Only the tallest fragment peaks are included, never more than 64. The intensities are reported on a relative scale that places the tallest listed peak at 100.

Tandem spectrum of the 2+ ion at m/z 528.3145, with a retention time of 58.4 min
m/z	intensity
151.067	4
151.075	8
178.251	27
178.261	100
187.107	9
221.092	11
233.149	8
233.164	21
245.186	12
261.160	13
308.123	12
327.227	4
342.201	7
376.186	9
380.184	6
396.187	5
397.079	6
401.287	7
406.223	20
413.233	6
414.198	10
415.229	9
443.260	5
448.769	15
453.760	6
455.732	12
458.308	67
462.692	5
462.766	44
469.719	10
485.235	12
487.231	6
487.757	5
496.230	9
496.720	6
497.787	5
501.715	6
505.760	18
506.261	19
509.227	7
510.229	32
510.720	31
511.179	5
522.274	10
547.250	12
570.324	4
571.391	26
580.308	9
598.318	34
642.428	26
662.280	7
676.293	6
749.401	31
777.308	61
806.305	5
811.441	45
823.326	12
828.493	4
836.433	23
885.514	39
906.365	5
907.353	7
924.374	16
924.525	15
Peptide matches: {"AVGGEALGRLL": "confident, 99%"}
Error: +0.9 ppm; Explained intensity: 38%; Bonds covered: 8 of 10; Organism: Homo sapiens; Order not shown by the fragments: A1-V2, G4-E5
Marked peaks:
- y2, 245.186
- b5-H2O, 396.187
- y3, 401.287
- b9 2+, 406.223
- b5, 414.198
- y9 2+, 443.260
- b10-H2O 2+, 453.760
- y4, 458.308
- b10 2+, 462.766
- b6, 485.235
- a7, 570.324
- y5, 571.391
- b7-H2O, 580.308
- b7, 598.318
- y6, 642.428
- b9, 811.441
- y8, 828.493
- y9, 885.514
- b10, 924.525

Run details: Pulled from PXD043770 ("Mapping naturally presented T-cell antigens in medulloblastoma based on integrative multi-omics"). The material is from Homo sapiens. Sample conditions: material: brain tumor tissue; clinical group: medulloblastoma; extract: HLA class I immunoprecipitation (W6/32). Measurement was carried out with no protease digestion. Spectra were acquired by CID fragmentation; the instrument was Orbitrap Fusion Lumos.